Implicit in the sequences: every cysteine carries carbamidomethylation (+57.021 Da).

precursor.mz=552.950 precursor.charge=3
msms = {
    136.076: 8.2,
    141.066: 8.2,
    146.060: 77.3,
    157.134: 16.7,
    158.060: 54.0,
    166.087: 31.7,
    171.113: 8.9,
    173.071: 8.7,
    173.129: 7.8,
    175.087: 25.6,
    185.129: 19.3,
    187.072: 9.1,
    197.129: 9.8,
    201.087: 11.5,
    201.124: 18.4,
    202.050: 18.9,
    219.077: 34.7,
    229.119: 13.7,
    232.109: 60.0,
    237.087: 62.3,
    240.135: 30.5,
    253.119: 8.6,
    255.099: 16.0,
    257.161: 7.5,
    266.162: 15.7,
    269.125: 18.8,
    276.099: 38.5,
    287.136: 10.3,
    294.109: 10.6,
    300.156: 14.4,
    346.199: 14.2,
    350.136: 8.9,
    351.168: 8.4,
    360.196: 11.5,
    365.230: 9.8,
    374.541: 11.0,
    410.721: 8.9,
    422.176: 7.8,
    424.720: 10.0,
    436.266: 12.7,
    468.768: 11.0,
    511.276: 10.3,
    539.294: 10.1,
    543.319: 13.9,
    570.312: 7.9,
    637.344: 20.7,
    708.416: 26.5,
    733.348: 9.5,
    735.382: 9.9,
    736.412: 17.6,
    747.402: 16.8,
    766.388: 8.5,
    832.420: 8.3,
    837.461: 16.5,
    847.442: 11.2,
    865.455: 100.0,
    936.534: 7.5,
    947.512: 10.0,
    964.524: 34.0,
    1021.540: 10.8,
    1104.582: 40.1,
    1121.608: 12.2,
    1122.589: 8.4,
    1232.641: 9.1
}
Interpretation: HKVASNVEVGTQLGW[Dioxidation]
Certainty: 0.90
Lower-ranked matches: none in contention
PTMs: dioxidation on W15
Elemental formula: C72H113N21O24
Monoisotopic mass: 1655.8267 Da
Bonds covered: 11 of 14
From protein: Probable voltage-dependent anion-selective channel (vdac-1, Q21752)
Location: 196-210
Organism: Caenorhabditis elegans
Peak assignments: y1 (237.087), y2 (294.109), b2 (266.162), b3 (365.230), b4 (436.266), b6 (637.344), b7 (736.412), b8 (865.455), b9 (964.524), b10 (1021.540), b10(2+) (511.276), b11 (1122.589), y1-18 (219.077), y2-18 (276.099), b7-17(2+) (360.196), b8-18 (847.442), b8-17(2+) (424.720), b11-18 (1104.582), b12-18 (1232.641), a7 (708.416), a8 (837.461), a9 (936.534), internal GTQ-18 (269.125), internal GTQ (287.136)

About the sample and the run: Taxonomy: Caenorhabditis elegans. Recorded for this sample: strain: syp-4::ha(ie29); gfp::cosa-1(meIs8); genotype: HA-tagged SYP-4, GFP-tagged COSA-1; material: meiotic nuclei from germline; time: young adult (48 hours after L1); medium: peptone-enriched nematode growth medium with E. coli OP50; treatment: bait: anti-HA antibody (SYP-4::HA); extract: anti-HA immunoprecipitation, in-gel digestion. Digestion was done with chymotrypsin.